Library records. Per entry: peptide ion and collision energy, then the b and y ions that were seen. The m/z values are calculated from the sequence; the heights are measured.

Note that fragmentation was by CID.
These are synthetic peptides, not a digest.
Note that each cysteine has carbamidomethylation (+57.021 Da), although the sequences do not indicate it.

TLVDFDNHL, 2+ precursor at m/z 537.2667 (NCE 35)
[215.139,37] "b2"
[269.161,4] "y2"
[314.207,11] "b3"
[383.204,4] "y3"
[429.234,7] "b4"
[430.201,15] "y7(2+)"
[471.719,9] "b8(2+)"
[486.743,3] "y8(2+)"
[498.231,9] "y4"
[576.303,2] "b5"
[645.299,14] "y5"
[691.330,3] "b6"
[760.326,47] "y6"
[859.394,100] "y7"

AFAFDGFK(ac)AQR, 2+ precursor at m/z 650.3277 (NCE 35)
[219.113,24] "b2"
[290.150,36] "b3"
[303.178,21] "y2"
[374.215,54] "y3"
[432.222,3] "y7(2+)"
[437.218,14] "b4"
[505.756,31] "y8(2+)"
[541.275,70] "y9(2+)"
[544.320,58] "y4"
[552.245,40] "b5"
[609.267,8] "b6"
[614.809,9] "y10(2+)"
[691.389,22] "y5"
[748.410,93] "y6"
[756.335,22] "b7"
[863.437,100] "y7"
[926.441,35] "b8"
[997.478,20] "b9"
[1010.505,59] "y8"
[1081.542,37] "y9"
[1125.536,24] "b10"

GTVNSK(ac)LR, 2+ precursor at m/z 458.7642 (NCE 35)
[159.076,7] "b2"
[175.119,34] "y1"
[258.145,8] "b3"
[288.203,44] "y2"
[330.195,4] "y5(2+)"
[372.188,23] "b4"
[379.730,75] "y6(2+)"
[430.253,16] "y7(2+)"
[545.341,56] "y4"
[629.325,14] "b6"
[659.383,100] "y5"
[742.409,17] "b7"
[758.452,25] "y6"

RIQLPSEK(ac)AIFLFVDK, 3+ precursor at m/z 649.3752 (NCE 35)
[262.140,9] "y2"
[361.208,14] "y3"
[384.718,3] "y6(2+)"
[398.251,5] "b3"
[441.260,17] "y7(2+)"
[476.779,8] "y8(2+)"
[497.788,36] "b8(2+)"
[508.277,49] "y4"
[511.335,23] "b4"
[533.306,100] "b9(2+)"
[561.832,15] "y9(2+)"
[589.848,58] "b10(2+)"
[608.388,2] "b5"
[621.361,52] "y5"
[626.353,10] "y10(2+)"
[663.382,16] "b11(2+)"
[695.420,6] "b6"
[718.395,21] "y12(2+)"
[719.924,90] "b12(2+)"
[768.429,72] "y6"
[774.937,6] "y13(2+)"
[793.459,44] "b13(2+)"
[824.462,8] "b7"
[838.967,1] "y14(2+)"
[842.993,22] "b14(2+)"
[881.513,44] "y7"
[895.509,2] "y15(2+)"
[900.506,19] "b15(2+)"
[952.550,30] "y8"
[994.568,5] "b8"
[1065.605,8] "b9"
[1122.656,3] "y9"
[1178.689,1] "b10"

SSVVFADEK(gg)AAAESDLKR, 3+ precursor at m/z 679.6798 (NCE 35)
[274.140,6] "b3"
[309.682,2] "y5(2+)"
[373.208,6] "b4"
[374.203,1] "y6(2+)"
[409.722,1] "y7(2+)"
[416.298,2] "y3"
[445.241,2] "y8(2+)"
[480.759,1] "y9(2+)"
[520.277,3] "b5"
[531.325,2] "y4"
[539.264,1] "b9(2+)"
[574.783,1] "b10(2+)"
[591.314,2] "b6"
[601.828,3] "y10(2+)"
[618.357,7] "y5"
[645.820,4] "b12(2+)"
[666.349,7] "y11(2+)"
[706.341,1] "b7"
[723.863,24] "y12(2+)"
[747.400,4] "y6"
[759.381,71] "y13(2+)"
[818.437,4] "y7"
[832.916,100] "y14(2+)"
[835.383,1] "b8"
[867.913,1] "b16(2+)"
[882.450,64] "y15(2+)"
[889.474,3] "y8"
[931.984,10] "y16(2+)"
[960.511,2] "y9"
[975.500,1] "y17(2+)"

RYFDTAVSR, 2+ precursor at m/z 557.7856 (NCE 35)
[175.119,5] "y1"
[262.151,1] "y2"
[320.172,1] "b2"
[427.214,1] "b7(2+)"
[432.257,3] "y4"
[467.240,3] "b3"
[479.735,2] "y8(2+)"
[533.304,100] "y5"
[582.267,82] "b4"
[648.331,3] "y6"
[683.315,3] "b5"
[754.352,8] "b6"
[795.400,7] "y7"
[853.420,12] "b7"
[940.452,9] "b8"
[958.463,14] "y8"

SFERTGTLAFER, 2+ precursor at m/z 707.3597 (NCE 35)
[235.108,5] "b2"
[304.162,3] "y2"
[364.150,2] "b3"
[451.230,12] "y3"
[482.248,3] "b9(2+)"
[520.251,16] "b4"
[522.267,23] "y4"
[525.788,100] "y9(2+)"
[590.309,9] "y10(2+)"
[621.299,5] "b5"
[635.351,14] "y5"
[663.844,3] "y11(2+)"
[678.321,5] "b6"
[736.399,12] "y6"
[779.368,5] "b7"
[793.420,42] "y7"
[892.452,18] "b8"
[894.468,66] "y8"
[963.489,42] "b9"
[1110.558,25] "b10"
[1239.600,67] "b11"

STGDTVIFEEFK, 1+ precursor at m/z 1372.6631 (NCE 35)
[462.183,2] "b5"
[552.266,13] "y4"
[561.251,6] "b6"
[674.336,8] "b7"
[699.335,65] "y5"
[812.419,54] "y6"
[821.404,6] "b8"
[911.487,13] "y7"
[950.447,13] "b9"
[1012.535,100] "y8"
[1079.489,22] "b10"
[1127.562,7] "y9"
[1184.583,23] "y10"
[1226.558,14] "b11"
[1285.631,3] "y11"

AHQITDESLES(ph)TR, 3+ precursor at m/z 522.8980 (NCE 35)
[175.119,4] "y1"
[209.103,3] "b2"
[276.167,14] "y2"
[286.607,5] "y4(2+)"
[333.664,7] "b6(2+)"
[337.162,3] "b3"
[343.149,30] "y5(2+)"
[386.665,32] "y6(2+)"
[398.185,20] "b7(2+)"
[441.701,30] "b8(2+)"
[443.165,39] "y3"
[450.246,8] "b4"
[451.187,10] "y7(2+)"
[498.243,84] "b9(2+)"
[508.700,11] "y8(2+)"
[551.294,9] "b5"
[559.224,4] "y9(2+)"
[562.765,46] "b10(2+)"
[572.208,100] "y4"
[615.766,2] "y10(2+)"
[646.264,26] "b11(2+)"
[666.321,12] "b6"
[679.795,2] "y11(2+)"
[685.292,28] "y5"
[696.788,2] "b12(2+)"
[772.324,18] "y6"
[795.363,21] "b7"
[882.395,16] "b8"
[901.366,1] "y7"
[995.479,3] "b9"

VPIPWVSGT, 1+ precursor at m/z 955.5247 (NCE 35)
[363.187,1] "y4"
[549.267,1] "y5"
[593.345,14] "b5"
[646.320,100] "y6"
[692.413,23] "b6"
[759.404,10] "y7"
[779.445,7] "b7"
[836.466,12] "b8"
[856.456,6] "y8"